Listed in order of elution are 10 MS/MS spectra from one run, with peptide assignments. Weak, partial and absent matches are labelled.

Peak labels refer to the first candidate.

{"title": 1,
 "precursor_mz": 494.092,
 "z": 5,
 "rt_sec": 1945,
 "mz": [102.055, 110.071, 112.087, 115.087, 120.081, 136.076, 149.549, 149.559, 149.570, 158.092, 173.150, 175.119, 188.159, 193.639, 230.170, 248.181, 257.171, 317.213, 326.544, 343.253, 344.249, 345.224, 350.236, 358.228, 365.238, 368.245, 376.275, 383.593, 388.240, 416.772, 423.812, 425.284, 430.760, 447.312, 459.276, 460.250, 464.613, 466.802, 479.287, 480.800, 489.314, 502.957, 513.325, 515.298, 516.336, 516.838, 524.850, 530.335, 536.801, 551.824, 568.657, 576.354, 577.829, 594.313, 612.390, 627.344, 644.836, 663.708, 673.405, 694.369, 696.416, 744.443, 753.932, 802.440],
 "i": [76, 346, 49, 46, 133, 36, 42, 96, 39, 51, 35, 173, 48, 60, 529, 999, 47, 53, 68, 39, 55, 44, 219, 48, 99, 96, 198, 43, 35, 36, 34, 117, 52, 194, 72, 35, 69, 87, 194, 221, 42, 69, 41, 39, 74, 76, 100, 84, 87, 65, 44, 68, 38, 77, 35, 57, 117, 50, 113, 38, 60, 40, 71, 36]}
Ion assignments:
102.055: imm. E
112.087: imm. R-NH3
193.639: b1++
230.170: whole tag
326.544: b6+++
368.245: b4-NH3++
376.275: y1
416.772: b5-NH3++
425.284: b5++
447.312: y2
464.613: b10+++
479.287: y7++
480.800: b6-NH3++
489.314: b6++
502.957: b11+++
530.335: b7-NH3++
536.801: y8++
576.354: y3
594.313: y9++
644.836: y10++
673.405: y4
694.369: y11++
696.416: b10++
744.443: y5
753.932: b11++
Peptide matches:
  (tmt)-RPLRPQVVTDDGRAPEAK(tmt) selected as M+3 (very high)
Explained intensity: 43%; Bonds covered: 13 of 17; Measured neutral mass: 2465.424 Da (M+3 peak)

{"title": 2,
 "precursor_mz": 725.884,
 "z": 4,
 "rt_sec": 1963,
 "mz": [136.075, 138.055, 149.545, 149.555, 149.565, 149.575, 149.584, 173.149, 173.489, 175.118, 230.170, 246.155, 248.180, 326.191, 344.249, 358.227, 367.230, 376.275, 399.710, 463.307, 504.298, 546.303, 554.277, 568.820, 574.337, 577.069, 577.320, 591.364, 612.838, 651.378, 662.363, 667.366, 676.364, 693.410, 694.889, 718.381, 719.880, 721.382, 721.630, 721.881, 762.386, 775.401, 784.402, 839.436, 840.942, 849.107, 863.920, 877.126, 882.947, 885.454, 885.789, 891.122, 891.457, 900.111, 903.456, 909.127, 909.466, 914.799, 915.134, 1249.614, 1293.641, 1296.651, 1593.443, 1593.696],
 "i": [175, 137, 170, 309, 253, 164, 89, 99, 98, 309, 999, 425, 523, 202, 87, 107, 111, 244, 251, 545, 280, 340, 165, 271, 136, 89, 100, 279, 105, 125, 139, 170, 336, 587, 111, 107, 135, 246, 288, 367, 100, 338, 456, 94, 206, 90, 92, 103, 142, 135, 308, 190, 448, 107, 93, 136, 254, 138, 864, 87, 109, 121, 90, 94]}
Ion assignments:
136.075: imm. Y
175.118: y1
230.170: whole tag
246.155: y2
358.227: b1
504.298: b4++
546.303: y7++
568.820: b5++
667.366: y9++
676.364: b7++
719.880: b8++
721.382: p-H2O++++
721.630: p-NH3++++
721.881: p-NH3++++ 13C
775.401: y11++
784.402: b9++
839.436: y12++
840.942: b10++
882.947: y13++
885.789: b16+++
909.466: b17+++
Peptide matches:
  (tmt)-QK(tmt)YEESQSELESSQK(tmt)E(cam)AR (moderate)
Measured neutral mass: 2899.507 Da

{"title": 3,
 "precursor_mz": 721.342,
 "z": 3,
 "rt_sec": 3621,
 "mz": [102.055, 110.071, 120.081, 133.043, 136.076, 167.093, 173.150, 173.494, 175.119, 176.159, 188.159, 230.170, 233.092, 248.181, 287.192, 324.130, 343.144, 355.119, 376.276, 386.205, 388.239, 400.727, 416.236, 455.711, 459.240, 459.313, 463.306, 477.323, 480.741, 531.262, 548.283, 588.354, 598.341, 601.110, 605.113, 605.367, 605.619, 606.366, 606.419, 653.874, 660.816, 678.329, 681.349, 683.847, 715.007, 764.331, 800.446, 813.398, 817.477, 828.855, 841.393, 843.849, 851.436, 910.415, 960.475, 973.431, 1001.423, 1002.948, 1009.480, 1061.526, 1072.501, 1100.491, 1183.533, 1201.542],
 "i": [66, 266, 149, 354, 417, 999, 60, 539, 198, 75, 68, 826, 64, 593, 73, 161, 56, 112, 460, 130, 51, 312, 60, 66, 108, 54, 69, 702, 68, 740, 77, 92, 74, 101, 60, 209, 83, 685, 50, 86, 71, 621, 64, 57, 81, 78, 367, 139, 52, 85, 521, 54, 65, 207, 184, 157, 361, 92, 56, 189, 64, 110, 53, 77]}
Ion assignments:
102.055: imm. E
110.071: imm. H
120.081: imm. F
133.043: imm. C(cam)
230.170: whole tag
376.276: y1
459.313: y2-H2O
477.323: y2
480.741: y6-H2O++
588.354: y3-H2O
606.366: y3
715.007: p-H2O+++
960.475: y6-H2O
1183.533: b7
Peptide matches:
  (tmt)-M(ox)C(cam)TNFHFENEETK(tmt) selected as M+1 (low)
Measured neutral mass: 2161.004 Da (M+1 peak)

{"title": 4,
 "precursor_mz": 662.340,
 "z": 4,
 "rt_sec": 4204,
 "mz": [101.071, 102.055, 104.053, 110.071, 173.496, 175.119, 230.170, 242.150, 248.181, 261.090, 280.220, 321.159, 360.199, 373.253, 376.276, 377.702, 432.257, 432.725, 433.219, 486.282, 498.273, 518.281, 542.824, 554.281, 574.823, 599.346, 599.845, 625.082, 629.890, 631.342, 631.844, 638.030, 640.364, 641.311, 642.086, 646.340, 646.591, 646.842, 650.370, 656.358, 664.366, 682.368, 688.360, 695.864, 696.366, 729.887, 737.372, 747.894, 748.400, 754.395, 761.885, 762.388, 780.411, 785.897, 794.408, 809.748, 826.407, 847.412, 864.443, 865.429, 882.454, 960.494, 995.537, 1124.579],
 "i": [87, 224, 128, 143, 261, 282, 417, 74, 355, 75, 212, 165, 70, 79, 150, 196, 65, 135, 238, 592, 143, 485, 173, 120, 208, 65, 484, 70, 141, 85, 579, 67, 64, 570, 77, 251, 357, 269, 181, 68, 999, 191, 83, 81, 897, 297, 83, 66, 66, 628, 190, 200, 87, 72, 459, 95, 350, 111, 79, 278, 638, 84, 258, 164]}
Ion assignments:
101.071: imm. Q
102.055: imm. E
104.053: imm. M
110.071: imm. H
175.119: y1
230.170: whole tag
242.150: int. IQ
261.090: int. EM
321.159: y5++
360.199: y3
377.702: y6++
432.257: b3++
432.725: y7-H2O++
433.219: y7-NH3++
498.273: y8++
518.281: b5++
554.281: y4
574.823: b6++
631.844: b7++
641.311: y5
646.340: p-CH4SO++++
646.591: p-CH4SO++++ 13C
646.842: p-CH4SO++++ 13C2
696.366: b8++
737.372: y6-NH3
754.395: y6
761.885: b9++
762.388: b9++ 13C
826.407: b10++
864.443: y7-H2O
865.429: y7-NH3
882.454: y7
995.537: y8
1124.579: y9
Peptide matches:
  (tmt)-K(tmt)M(ox)EGDLNEMEIQLSH(cam)ANR (moderate)
Measured neutral mass: 2645.331 Da

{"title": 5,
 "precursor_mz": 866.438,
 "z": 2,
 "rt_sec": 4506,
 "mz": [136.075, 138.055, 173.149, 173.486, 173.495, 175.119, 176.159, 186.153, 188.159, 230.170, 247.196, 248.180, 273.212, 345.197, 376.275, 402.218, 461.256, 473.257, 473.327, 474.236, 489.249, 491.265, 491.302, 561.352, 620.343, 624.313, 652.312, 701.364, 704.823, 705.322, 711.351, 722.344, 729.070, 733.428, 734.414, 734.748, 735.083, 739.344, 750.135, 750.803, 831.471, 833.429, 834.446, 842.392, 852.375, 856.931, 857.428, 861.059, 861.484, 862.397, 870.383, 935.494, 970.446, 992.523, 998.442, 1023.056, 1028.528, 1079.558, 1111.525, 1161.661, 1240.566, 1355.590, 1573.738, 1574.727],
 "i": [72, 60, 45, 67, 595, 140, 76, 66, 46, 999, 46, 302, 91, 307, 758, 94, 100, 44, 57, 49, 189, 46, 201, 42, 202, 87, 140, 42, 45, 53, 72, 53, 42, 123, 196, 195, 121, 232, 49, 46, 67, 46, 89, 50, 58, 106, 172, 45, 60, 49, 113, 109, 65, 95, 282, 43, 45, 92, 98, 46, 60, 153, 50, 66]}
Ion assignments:
136.075: imm. Y
230.170: whole tag
345.197: b1
376.275: y1
402.218: b2
461.256: a3
489.249: b3
491.302: y2
620.343: y3
624.313: a4
652.312: b4
711.351: a5
733.428: y4
739.344: b5
842.392: a6
852.375: b6-H2O
856.931: p-H2O++
857.428: p-NH3++
861.484: y5
870.383: b6
970.446: a7
992.523: y6
998.442: b7
1079.558: y7
1111.525: b8
1240.566: b9
1355.590: b10
Peptide matches:
  (tmt)-DGSYSMQIEDK(tmt) selected as M+1 (very high)
Explained intensity: 60%; Bonds covered: 10 of 10; Measured neutral mass: 1730.861 Da (M+1 peak)

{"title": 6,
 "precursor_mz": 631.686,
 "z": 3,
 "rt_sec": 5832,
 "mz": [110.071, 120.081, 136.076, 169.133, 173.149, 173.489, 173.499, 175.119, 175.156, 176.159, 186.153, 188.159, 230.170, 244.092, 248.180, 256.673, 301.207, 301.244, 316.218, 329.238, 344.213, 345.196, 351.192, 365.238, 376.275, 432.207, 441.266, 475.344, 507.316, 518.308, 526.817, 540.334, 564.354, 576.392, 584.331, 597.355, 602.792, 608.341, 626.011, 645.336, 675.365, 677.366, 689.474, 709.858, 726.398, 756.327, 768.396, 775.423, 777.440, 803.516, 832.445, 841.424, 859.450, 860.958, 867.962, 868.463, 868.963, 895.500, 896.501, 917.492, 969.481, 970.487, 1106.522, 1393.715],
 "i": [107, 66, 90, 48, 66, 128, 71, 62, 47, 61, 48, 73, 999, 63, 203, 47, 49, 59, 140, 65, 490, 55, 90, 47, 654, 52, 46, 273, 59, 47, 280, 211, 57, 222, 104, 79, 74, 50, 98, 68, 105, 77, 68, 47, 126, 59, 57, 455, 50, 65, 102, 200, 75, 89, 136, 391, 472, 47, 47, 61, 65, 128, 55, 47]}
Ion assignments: -
Peptide matches: unknown
Measured neutral mass: 1892.036 Da

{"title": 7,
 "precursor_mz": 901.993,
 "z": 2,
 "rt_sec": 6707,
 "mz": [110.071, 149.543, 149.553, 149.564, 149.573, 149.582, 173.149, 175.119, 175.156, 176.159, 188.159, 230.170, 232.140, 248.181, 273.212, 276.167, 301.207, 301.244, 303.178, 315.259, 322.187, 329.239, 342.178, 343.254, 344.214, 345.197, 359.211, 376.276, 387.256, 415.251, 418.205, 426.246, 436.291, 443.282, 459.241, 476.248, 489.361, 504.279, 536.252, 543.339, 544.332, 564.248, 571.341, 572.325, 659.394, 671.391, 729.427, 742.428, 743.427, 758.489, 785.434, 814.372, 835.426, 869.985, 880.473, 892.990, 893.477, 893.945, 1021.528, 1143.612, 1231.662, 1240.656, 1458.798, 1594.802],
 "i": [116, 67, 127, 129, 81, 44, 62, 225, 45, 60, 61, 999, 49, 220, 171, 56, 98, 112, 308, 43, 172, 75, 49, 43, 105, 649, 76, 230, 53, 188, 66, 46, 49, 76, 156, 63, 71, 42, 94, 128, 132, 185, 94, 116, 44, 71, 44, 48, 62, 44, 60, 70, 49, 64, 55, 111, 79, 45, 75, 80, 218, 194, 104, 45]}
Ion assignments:
175.119: y1
230.170: whole tag
345.197: b1
459.241: b2
544.332: a3
572.325: b3
835.426: y8
892.990: p-H2O++
893.477: p-NH3++
1021.528: y10
1231.662: y12
1458.798: y14
Peptide matches:
  (tmt)-N(deam)NLPISVSSNVSVSR (moderate)
Measured neutral mass: 1801.971 Da

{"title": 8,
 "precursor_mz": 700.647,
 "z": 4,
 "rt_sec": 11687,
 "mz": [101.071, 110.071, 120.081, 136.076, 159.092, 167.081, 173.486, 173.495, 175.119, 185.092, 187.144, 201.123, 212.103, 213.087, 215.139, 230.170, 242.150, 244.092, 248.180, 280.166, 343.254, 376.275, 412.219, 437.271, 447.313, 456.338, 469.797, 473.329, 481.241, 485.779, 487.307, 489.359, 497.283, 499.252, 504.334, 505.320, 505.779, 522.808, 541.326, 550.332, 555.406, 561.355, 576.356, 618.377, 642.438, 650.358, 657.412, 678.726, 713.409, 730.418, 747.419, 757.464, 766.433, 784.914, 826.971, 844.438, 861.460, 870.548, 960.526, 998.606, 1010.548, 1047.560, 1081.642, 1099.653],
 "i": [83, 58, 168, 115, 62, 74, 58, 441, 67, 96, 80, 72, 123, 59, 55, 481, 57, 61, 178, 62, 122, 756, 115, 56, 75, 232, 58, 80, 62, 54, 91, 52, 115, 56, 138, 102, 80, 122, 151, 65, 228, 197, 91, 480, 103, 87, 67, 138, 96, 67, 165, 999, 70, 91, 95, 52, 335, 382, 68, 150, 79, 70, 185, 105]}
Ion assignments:
101.071: imm. Q
167.081: int. PS-H2O
185.092: int. PS
187.144: int. TI-CO
201.123: int. SL
215.139: int. TI
230.170: whole tag
242.150: int. IQ
244.092: int. NE
343.254: b1
376.275: y1
412.219: int. PSLN
456.338: b2
487.307: y2-NH3
499.252: int. PSLNS
504.334: y2
555.406: b3
561.355: y3
618.377: y4
642.438: b4
747.419: y5
757.464: b5
784.914: y13-H2O++
844.438: y6-NH3
861.460: y6
870.548: b6
960.526: y7
998.606: b7
1047.560: y8
1081.642: b8-H2O
1099.653: b8
Peptide matches:
  (tmt)-LLVSDIQTIQPSLNSVNEGGQK(tmt) selected as M+1 (very high)
Explained intensity: 66%; Bonds covered: 16 of 21; Measured neutral mass: 2798.559 Da (M+1 peak)

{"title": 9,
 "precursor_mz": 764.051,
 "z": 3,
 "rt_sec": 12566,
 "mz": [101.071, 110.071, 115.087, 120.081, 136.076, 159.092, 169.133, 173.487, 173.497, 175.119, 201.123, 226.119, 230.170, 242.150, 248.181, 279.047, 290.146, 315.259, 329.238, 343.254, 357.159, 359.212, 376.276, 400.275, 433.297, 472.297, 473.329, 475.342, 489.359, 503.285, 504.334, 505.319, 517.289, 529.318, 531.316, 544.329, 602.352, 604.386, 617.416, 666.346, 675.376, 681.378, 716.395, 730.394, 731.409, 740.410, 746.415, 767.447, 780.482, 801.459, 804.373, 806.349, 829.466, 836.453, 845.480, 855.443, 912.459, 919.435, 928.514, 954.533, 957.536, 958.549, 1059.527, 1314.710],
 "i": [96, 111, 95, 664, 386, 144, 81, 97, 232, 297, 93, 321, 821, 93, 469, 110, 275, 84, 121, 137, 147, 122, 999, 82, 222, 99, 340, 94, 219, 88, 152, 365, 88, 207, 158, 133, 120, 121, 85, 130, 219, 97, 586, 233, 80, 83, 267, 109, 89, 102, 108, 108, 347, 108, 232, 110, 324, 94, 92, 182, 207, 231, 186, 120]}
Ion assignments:
101.071: imm. Q
120.081: imm. F
175.119: y1
230.170: whole tag
290.146: y2
359.212: b1
472.297: b2
529.318: b3
740.410: b5
806.349: y6
855.443: b6
912.459: b7
919.435: y7
1059.527: b8
Peptide matches:
  (tmt)-EIGPNDGFLAQLC(cam)QLN(deam)DR (moderate)
  (tmt)-EIGPNDGFLAQLC(cam)Q(deam)LNDR (very low)
Positional isomers that this scan does not fully resolve.
Measured neutral mass: 2289.131 Da

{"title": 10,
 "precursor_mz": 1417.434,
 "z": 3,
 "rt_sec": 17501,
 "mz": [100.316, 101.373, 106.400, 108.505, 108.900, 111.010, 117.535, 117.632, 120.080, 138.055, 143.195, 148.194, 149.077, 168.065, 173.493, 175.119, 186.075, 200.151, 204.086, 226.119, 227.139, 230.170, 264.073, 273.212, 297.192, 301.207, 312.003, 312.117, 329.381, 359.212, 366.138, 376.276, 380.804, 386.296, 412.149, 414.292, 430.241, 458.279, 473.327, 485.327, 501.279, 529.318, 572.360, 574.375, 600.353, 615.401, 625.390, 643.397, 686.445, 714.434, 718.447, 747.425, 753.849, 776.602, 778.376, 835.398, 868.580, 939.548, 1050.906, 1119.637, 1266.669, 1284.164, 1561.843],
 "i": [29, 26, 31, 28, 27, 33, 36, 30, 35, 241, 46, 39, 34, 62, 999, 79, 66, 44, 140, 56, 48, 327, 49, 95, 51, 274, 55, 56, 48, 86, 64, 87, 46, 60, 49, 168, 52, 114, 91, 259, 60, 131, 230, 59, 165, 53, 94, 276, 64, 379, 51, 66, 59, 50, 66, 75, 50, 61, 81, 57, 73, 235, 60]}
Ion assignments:
120.080: imm. F
175.119: y1
226.119: int. PAG
230.170: whole tag
273.212: a1
301.207: b1
386.296: a2
414.292: b2
430.241: y4
485.327: b3
501.279: y5
572.360: b4
615.401: a5
625.390: b5-H2O
643.397: b5
714.434: b6
778.376: y7
939.548: b9
1266.669: y23++
Peptide matches:
  (tmt)-ALASAAPAGVPLQPQDLEFTRLPN(deam)GLVIASLENYAPASR selected as M+2 (high)
Explained intensity: 41%; Bonds covered: 12 of 38; Measured neutral mass: 4249.280 Da (M+2 peak)

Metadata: Organism of origin: Sus scrofa domesticus. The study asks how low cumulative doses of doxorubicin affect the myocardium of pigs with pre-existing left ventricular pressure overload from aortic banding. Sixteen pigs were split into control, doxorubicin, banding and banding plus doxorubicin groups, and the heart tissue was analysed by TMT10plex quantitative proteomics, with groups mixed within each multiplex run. The sample: strain: Large White; material: myocardial tissue. The proteins underwent trypsin digestion. Acquired on Orbitrap Fusion with HCD.